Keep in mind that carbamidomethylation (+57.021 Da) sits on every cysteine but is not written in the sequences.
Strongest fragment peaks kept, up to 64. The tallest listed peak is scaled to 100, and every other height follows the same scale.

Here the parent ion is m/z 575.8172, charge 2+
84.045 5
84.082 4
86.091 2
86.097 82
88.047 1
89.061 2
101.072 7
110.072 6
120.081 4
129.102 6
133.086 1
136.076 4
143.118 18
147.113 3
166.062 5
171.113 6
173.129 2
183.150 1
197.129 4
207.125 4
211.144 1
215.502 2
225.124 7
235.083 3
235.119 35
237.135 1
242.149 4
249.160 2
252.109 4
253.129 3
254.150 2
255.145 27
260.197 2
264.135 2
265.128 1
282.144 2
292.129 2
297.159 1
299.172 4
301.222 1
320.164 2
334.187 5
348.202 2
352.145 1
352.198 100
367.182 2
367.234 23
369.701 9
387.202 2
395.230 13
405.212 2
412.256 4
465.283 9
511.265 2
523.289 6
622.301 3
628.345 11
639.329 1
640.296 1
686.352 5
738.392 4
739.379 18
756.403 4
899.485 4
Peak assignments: 255.145 y2; 352.198 y3; 465.283 y4; 628.345 y5; 756.403 y6; 225.124 b2; 282.144 b3; 395.230 b4; 523.289 b5; 686.352 b6; 237.135 y2-H2O; 334.187 y3-H2O; 739.379 y6-NH3; 264.135 b3-H2O; 84.045 a1; 197.129 a2; 254.150 a3; 367.234 a4; 143.118 internal LG-CO; 171.113 internal LG; 183.150 internal IP-CO; 207.125 internal PH-CO; 211.144 internal IP; 235.119 internal PH; 242.149 internal LQ; 292.129 internal QY; 299.172 internal GLQ; 348.202 internal IPH; 405.212 internal LQY; 412.256 internal LGLQ; 511.265 internal YIPH; 86.097 immonium L/I; 101.072 immonium Q; 110.072 immonium H; 136.076 immonium Y
Shortlist:
1. (pyro)-QLGLQYIPHV	confident
Modifications: cyclisation to pyroglutamate on the N-terminus | Backbone bonds with an ion: 7 of 9 | Species: Segatella baroniae | Observed mass: 1149.620 Da

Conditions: The material is from Segatella baroniae B14. Experimental condition: strain: B14; material: cells; medium: M2-B. Digestion: trypsin. Fragment spectra were generated by HCD and measured on Q Exactive HF.